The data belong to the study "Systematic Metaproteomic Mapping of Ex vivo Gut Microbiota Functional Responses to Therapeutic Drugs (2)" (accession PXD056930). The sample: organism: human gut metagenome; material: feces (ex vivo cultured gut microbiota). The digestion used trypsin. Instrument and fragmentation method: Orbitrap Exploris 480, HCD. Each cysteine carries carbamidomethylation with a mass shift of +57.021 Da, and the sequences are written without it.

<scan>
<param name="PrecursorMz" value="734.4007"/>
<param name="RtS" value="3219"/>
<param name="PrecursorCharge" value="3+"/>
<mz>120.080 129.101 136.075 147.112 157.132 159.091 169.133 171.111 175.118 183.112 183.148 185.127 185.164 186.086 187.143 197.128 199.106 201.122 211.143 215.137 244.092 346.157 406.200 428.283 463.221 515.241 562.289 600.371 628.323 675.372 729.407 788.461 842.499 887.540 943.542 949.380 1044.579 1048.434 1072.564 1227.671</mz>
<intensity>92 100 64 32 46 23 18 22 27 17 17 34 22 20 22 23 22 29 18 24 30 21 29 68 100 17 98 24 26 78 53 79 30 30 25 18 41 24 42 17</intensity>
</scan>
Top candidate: ALSDAGITASELGQVLLVGGSSR (confidence 90%)
Molecular formula: C93H161N27O34
Calculated monoisotopic mass: 2200.1699 Da
Precursor error: +4.7 ppm
Intensity explained: 37%
Bonds covered: 9 of 22
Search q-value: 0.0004
Order not shown by the fragments: A1-L2, S3-G6, T8-V15, G20-S22
Interpreted peaks:
- a2, 157.13
- y1, 175.12
- b2, 185.13
- int DAG, 244.09
- y4, 406.20
- y5, 463.22
- b6, 515.24
- y6, 562.29
- b7, 628.32
- y7, 675.37
- y8, 788.46